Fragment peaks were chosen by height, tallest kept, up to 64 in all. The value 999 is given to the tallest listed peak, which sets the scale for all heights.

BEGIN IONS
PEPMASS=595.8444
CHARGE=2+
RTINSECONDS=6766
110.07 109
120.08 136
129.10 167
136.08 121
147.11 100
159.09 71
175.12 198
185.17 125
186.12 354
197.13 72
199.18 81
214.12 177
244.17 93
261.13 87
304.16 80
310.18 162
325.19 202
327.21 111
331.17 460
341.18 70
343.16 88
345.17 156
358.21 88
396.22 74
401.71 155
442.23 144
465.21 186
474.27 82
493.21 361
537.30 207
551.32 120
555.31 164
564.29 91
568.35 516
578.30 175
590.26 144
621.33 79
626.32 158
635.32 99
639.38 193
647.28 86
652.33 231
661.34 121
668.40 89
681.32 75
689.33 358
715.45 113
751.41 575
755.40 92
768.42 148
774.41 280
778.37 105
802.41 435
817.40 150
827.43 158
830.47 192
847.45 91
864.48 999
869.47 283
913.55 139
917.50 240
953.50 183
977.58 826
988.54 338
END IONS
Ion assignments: 129.10 is y1-H2O | 136.08 is Y immonium | 147.11 is y1 | 186.12 is a2 | 214.12 is b2 | 310.18 is y2 | 327.21 is b3 | 343.16 is int DNI | 442.23 is int LVDN | 537.30 is y4 | 652.33 is y5 | 751.41 is y6 | 768.42 is b7 | 847.45 is y7-NH3 | 864.48 is y7 | 977.58 is y8
Best hit: NVILVDNIYK (confidence 99%)
Modified residues: none; Chemical formula: C55H91N13O16; Error: +3.0 ppm; Explained intensity: 36%; Bonds covered: 8 of 9; Order taken from the database: N1-V2

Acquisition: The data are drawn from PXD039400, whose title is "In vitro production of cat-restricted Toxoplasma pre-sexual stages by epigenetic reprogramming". The study's record names Homo sapiens and Toxoplasma gondii RH. The sample: strain: RH AP2XII-1 mAID / AP2XI-2 mAID; material: infected human foreskin fibroblast cells; genotype: AP2XII-1 and AP2XI-2 conditional double knockdown (auxin-inducible degron); treatment: indole-3-acetic acid (AP2 depletion); time: 48 h; medium: DMEM with 10% fetal bovine serum. Proteins were subjected to digestion with trypsin. The instrument in this experiment was Q Exactive HF.